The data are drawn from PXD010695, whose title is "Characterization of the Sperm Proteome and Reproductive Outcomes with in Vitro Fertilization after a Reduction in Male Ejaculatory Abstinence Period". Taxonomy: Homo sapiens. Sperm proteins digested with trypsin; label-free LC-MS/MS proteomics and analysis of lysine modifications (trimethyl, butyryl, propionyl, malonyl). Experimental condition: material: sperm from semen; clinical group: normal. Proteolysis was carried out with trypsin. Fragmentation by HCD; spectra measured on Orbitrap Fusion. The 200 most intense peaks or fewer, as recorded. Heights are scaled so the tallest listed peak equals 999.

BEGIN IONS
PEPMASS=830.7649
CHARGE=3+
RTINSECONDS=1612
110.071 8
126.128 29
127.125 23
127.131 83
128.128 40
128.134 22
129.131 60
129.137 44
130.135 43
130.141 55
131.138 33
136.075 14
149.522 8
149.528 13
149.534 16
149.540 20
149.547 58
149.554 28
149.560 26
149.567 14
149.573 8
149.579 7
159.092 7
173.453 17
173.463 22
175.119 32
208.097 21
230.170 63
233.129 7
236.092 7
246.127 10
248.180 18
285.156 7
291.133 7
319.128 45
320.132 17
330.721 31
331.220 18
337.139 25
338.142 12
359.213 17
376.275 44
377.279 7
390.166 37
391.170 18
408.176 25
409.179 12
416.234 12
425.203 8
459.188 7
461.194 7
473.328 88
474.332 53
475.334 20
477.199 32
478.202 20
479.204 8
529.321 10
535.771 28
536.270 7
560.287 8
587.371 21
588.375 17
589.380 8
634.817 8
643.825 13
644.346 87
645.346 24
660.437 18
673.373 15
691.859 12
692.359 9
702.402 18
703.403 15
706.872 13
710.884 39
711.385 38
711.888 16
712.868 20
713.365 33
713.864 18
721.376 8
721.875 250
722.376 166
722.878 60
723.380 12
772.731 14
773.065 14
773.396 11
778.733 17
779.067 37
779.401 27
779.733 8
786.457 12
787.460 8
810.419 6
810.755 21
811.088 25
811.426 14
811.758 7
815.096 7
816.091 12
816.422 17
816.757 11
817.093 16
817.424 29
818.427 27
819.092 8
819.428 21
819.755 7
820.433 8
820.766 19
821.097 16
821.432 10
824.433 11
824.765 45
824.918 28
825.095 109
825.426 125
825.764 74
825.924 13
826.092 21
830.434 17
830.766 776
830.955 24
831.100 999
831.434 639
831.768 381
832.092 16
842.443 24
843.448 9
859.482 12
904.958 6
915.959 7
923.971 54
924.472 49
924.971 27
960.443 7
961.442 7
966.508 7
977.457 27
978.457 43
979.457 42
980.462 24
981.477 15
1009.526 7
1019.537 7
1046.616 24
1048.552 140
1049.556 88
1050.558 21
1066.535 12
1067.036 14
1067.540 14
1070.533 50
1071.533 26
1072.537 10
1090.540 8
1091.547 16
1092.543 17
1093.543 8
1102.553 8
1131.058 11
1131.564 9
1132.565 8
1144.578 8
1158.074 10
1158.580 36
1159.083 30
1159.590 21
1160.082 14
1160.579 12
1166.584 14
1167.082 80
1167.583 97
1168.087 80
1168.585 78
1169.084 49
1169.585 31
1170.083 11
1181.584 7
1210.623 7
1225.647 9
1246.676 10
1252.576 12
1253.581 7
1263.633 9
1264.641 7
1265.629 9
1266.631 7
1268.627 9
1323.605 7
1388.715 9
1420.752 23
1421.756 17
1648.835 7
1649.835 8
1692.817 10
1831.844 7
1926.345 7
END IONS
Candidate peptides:
* (+229.16)-EGIDPTPYYWYTDQRK(+229.16): very high, 99%
Elemental formula: C110[13C]8H170N24[15N]2O33 | Bonds covered: 9 of 15 | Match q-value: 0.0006 | Protein: Asparagine--tRNA ligase, cytoplasmic (NARS1, O43776) | Taxon: Homo sapiens | Precursor neutral mass: 2489.273 Da
Fragment matches:
- 831.100: prec^3 13C
- 830.766: prec^3
- 831.434: prec^3 13C2
- 831.768: prec^3 13C3
- 825.426: prec-NH3^3 13C
- 825.095: prec-NH3^3
- 644.346: b(4)
- 127.131: reporter ion
- 825.764: prec-NH3^3 13C2
- 230.170: whole tag
- 129.131: reporter ion
- 130.141: reporter ion
- 923.971: y(12)^2
- 924.472: y(12)^2 13C
- 824.765: prec-H2O^3
- 376.275: y(1)
- 129.137: reporter ion
- 130.135: reporter ion
- 128.128: reporter ion
- 131.138: reporter ion
- 330.721: y(3)^2
- 126.128: reporter ion
- 824.918: y(10)^2
- 924.971: y(12)^2 13C2
- 645.346: b(4) 13C
- 842.443: b(6)
- 127.125: reporter ion
- 128.134: reporter ion
- 826.092: prec-NH3^3 13C3
- 331.220: y(3)^2 13C
- 660.437: y(3)
- 359.213: b(1)
- 981.477: y(13)^2
- 1067.036: y(15)^2 13C
- 136.075: imm Y
- 1067.540: y(15)^2 13C2
- 416.234: b(2)
- 859.482: y(5)-NH3
- 1066.535: y(15)^2
- 824.433: b(6)-H2O
- 529.321: b(3)
- 1225.647: y(7)
- 1265.629: b(9)
- 1388.715: y(8)
- 843.448: b(6) 13C
- 1102.553: b(8)
- 1649.835: y(10) 13C
- 377.279: y(1) 13C
- 159.092: imm W
- 1648.835: y(10)
- 1266.631: b(9) 13C